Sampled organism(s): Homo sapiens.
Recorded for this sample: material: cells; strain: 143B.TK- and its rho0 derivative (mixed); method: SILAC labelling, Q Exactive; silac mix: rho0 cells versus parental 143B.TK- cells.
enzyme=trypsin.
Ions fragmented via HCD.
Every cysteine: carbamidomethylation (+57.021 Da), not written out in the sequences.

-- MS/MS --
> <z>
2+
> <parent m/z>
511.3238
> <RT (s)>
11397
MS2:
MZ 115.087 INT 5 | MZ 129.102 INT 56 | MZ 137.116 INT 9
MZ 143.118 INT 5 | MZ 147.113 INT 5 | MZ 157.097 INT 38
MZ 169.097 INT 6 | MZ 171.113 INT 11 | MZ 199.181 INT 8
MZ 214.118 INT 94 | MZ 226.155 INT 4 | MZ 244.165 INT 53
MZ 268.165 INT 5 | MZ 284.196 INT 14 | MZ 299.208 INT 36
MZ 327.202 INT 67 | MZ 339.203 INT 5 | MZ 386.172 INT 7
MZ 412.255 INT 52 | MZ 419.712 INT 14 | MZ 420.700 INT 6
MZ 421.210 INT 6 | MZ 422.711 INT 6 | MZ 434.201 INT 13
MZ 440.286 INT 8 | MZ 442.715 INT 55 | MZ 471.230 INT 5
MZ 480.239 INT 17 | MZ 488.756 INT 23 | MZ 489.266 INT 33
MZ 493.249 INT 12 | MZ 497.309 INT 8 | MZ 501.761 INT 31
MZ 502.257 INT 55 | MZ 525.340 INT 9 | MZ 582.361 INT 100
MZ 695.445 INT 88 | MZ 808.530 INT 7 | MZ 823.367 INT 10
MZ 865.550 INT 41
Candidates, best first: {"[Carbamyl]-LGLLGLPAPK": "firm"}
Molecular formula: C48H84N12O12; Precursor mass error: -0.1 ppm; Explained intensity: 69%; Bonds covered: 8 of 9; From protein: Cell division cycle 5-like protein (CDC5L, Q99459)
Peak annotations:
m/z 147.113: y1
m/z 244.165: y2
m/z 412.255: y4
m/z 525.340: y5
m/z 582.361: y6
m/z 695.445: y7
m/z 808.530: y8
m/z 865.550: y9
m/z 157.097: b1
m/z 214.118: b2
m/z 327.202: b3
m/z 440.286: b4
m/z 497.309: b5
m/z 226.155: y2-H2O
m/z 129.102: a1
m/z 299.208: a3
m/z 143.118: int(GL-CO)
m/z 169.097: int(PA)
m/z 171.113: int(GL)
m/z 268.165: int(GLP)
m/z 284.196: int(GLL)
m/z 339.203: int(GLPA)